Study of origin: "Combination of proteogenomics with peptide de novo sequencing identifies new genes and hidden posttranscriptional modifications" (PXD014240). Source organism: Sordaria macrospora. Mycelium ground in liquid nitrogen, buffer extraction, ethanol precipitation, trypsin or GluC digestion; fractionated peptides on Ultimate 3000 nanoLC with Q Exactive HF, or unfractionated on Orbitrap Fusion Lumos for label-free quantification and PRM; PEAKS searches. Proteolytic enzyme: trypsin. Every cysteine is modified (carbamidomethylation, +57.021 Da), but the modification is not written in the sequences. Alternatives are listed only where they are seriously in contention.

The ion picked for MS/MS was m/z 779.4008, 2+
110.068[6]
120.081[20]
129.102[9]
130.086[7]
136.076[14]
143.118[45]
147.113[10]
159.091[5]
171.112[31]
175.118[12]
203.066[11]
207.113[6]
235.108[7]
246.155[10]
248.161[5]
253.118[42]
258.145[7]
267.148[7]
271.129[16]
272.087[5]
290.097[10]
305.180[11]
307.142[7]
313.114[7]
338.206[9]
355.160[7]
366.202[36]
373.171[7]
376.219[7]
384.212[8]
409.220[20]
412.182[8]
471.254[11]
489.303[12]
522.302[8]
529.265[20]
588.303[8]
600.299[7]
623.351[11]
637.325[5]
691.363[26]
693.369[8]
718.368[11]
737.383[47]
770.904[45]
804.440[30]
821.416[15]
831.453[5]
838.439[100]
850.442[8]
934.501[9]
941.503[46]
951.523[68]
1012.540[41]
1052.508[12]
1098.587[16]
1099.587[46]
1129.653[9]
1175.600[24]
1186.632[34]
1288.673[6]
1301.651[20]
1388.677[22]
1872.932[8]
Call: GLSDSFLTNTLYAR, probability 0.99
Cleavages seen: 12 of 13
Precursor neutral mass: 1556.787 Da
Order not fixed by the main ion series: G1-L2
Assigned peaks: 175.118 [y1], 246.155 [y2], 409.220 [y3], 522.302 [y4], 623.351 [y5], 737.383 [y6], 838.439 [y7], 951.523 [y8], 1098.587 [y9], 171.112 [b2], 258.145 [b3], 373.171 [b4], 934.501 [y8-NH3], 355.160 [b4-H2O], 143.118 [a2], 272.087 [int SDS-H2O], 290.097 [int SDS], 120.081 [F immonium], 136.076 [Y immonium]